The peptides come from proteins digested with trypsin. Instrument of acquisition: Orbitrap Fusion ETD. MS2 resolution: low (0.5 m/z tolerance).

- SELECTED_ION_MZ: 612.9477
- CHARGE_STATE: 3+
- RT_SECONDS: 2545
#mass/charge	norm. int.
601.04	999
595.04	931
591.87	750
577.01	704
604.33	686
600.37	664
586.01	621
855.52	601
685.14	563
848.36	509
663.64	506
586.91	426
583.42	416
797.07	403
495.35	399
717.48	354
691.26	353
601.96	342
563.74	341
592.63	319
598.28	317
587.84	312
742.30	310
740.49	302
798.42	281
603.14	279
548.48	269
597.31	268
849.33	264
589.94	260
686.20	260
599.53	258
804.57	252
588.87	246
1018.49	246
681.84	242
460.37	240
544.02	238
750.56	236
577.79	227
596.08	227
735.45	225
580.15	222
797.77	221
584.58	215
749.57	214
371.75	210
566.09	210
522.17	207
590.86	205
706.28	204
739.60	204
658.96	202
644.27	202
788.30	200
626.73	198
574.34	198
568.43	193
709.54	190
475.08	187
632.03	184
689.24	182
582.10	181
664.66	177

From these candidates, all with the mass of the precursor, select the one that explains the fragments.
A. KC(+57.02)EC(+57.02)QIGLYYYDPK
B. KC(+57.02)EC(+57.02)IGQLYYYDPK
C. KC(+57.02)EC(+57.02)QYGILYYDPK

A, namely KC(+57.02)EC(+57.02)QIGLYYYDPK.

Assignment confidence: almost certain
Ion assignments: 522.17 = y4 | 685.14 = y5 | 848.36 = y6 | 1018.49 = y8 | 706.28 = b5 | 495.35 = b8++ | 577.01 = b9++ | 689.24 = b5-NH3 | 686.20 = y5 13C | 849.33 = y6 13C